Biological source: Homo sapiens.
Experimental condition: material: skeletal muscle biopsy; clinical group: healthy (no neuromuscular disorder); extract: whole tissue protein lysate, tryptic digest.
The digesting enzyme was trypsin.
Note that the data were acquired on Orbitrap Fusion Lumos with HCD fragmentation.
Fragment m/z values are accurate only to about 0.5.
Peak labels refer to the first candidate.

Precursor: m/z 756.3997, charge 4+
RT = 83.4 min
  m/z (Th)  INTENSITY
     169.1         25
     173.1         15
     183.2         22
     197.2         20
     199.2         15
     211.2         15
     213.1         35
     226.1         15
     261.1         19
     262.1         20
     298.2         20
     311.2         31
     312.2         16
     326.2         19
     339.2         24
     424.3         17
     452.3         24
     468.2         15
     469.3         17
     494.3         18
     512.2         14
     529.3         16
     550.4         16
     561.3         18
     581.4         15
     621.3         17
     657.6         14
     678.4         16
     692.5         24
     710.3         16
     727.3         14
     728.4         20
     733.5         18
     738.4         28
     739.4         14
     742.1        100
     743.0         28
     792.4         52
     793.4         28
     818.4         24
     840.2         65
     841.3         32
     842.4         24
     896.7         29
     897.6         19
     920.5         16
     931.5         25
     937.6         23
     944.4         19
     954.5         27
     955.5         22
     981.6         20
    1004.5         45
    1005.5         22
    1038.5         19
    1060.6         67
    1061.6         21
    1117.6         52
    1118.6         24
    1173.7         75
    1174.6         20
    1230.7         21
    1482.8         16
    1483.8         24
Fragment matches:
y2 +NK 261.1
y8 727.3
y9 +N[+0.9840] 842.4
y10 +I 955.5
y15 1483.8
y15^2+ 742.1
y17^2+ +PV 840.2
b5 550.4
b6 +A 621.3
b6^2+ 311.2
b7 +G 678.4
b8 +N 792.4
b10 +PD 1004.5
b11 +L 1117.6
b12 +I 1230.7
y8-NH3 710.3
y15-H2O^2+ 733.5
b8 isotope 793.4
b10 isotope 1005.5
b11 isotope 1118.6
First choice: HIADLAGNPDLILPVPAFNVIN[+0.9840]GGSHAGNK (low); HIADLAGNPDLILPVPAFNVINGGSHAGN[+0.9840]K (very low); HIADLAGNPDLILPVPAFN[+0.9840]VINGGSHAGNK (very low)
The site of the modification is ambiguous.
Precursor neutral mass: 3021.570 Da